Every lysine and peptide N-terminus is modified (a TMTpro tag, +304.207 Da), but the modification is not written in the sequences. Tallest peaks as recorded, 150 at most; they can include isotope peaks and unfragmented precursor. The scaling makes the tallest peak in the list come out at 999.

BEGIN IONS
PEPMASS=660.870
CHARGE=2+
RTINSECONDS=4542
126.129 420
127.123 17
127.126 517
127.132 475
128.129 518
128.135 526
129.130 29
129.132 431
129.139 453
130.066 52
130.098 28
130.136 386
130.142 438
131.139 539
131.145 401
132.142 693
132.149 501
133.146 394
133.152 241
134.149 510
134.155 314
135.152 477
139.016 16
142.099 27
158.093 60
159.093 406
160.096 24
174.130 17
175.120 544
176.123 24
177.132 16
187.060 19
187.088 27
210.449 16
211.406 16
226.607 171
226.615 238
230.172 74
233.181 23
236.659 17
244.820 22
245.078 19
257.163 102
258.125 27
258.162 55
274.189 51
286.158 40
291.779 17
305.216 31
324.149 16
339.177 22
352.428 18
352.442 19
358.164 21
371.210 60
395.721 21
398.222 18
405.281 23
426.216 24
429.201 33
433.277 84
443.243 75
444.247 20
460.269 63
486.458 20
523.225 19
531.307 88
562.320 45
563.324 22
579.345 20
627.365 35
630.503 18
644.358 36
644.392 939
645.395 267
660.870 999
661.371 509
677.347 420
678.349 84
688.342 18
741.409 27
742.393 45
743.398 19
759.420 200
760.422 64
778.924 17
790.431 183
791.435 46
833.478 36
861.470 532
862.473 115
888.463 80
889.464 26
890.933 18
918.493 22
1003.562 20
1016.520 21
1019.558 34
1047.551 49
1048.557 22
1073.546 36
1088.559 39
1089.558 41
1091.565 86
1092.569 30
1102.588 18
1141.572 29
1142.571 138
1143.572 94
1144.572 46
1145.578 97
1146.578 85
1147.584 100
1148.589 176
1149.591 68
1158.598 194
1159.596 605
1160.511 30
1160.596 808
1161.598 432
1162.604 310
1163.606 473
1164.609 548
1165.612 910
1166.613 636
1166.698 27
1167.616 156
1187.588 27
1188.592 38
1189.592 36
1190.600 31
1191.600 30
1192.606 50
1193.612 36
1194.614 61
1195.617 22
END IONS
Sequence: QEDLAWVR
Match confidence: very high
Other contenders: -
Modified residues: only the fixed ones | Chemical formula: C53[13C]7H94N14[15N]2O17 | Monoisotopic mass: 1319.7158 Da | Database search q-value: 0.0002 | Protein match: Centrosomal protein of 170 kDa protein B (Cep170b, Q80U49) | Species: Mus musculus | Observed mass: 1319.725 Da
Interpreted peaks:
reporter 126.129
reporter 127.123
reporter 127.126
reporter 127.132
reporter 128.129
reporter 128.135
reporter 129.130
reporter 129.132
reporter 129.139
reporter 130.136
reporter 130.142
reporter 131.139
reporter 131.145
reporter 132.142
reporter 132.149
reporter 133.146
reporter 133.152
reporter 134.149
reporter 134.155
reporter 135.152
y1-NH3 158.093
W immonium 159.093
W immonium isotope 160.096
y1 175.120
y1 isotope 176.123
internal-ED 245.078
y2-NH3 257.163
internal-AW 258.125
internal-WV-CO 258.162
y2 274.189
internal-WV 286.158
tag ion 305.216
internal-EDL 358.164
y6-H2O++ 371.210
a1 405.281
internal-EDLA 429.201
b1 433.277
y3-NH3 443.243
y3-NH3 isotope 444.247
y3 460.269
y4 531.307
b2 562.320
b2 isotope 563.324
y5-NH3 627.365
y5 644.392
y5 isotope 645.395
precursor++ 660.870
precursor++ isotope 661.371
b3 677.347
b3 isotope 678.349
y6-H2O 741.409
y6-NH3 742.393
y6-NH3 isotope 743.398
y6 759.420
y6 isotope 760.422
b4 790.431
b4 isotope 791.435
a5 833.478
b5 861.470
b5 isotope 862.473
y7 888.463
y7 isotope 889.464
a6 1019.558
b6 1047.551
b6 isotope 1048.557

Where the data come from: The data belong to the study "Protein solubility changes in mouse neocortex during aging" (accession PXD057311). Source organism: Mus musculus. Conditions of this sample: run type: fraction series; material: neocortex; fraction: basic pH fraction 54. Proteins were proteolysed with trypsin. Measured on Orbitrap Exploris 480 (HCD).